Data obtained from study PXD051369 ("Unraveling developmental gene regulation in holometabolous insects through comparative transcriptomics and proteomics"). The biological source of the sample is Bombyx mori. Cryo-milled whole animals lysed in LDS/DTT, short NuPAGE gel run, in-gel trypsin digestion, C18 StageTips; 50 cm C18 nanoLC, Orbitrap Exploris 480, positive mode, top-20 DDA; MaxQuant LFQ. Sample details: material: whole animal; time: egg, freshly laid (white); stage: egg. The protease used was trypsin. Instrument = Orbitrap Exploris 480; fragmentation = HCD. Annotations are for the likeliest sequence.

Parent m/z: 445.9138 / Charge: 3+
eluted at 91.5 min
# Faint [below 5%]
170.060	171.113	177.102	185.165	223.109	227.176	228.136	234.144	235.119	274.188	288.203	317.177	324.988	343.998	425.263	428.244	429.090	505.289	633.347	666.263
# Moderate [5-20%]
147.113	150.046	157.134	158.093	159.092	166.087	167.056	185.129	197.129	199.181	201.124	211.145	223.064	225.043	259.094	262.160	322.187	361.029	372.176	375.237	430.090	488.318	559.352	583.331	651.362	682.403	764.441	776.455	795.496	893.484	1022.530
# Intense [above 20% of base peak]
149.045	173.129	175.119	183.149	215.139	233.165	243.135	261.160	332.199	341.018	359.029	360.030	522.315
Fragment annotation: y1 +R = 175.119, y2 +L = 288.203, y3 +H = 425.263, y4 +P = 522.315, y5 +E = 651.362, y6 +I = 764.441, y7 +E = 893.484, y8 +E = 1022.530, b2 +SI = 201.124, y1-NH3 = 158.093, y4-NH3 = 505.289, y5-H2O = 633.347, y5-H2O 2+ = 317.177, a2 = 173.129, LEE internal = 372.176
Match: SILEEIEPHLR (99%)
Calculated mass: 1334.7194 Da
Mass error: +0.1 ppm
Explained intensity: 28%
Bond coverage: 9 of 10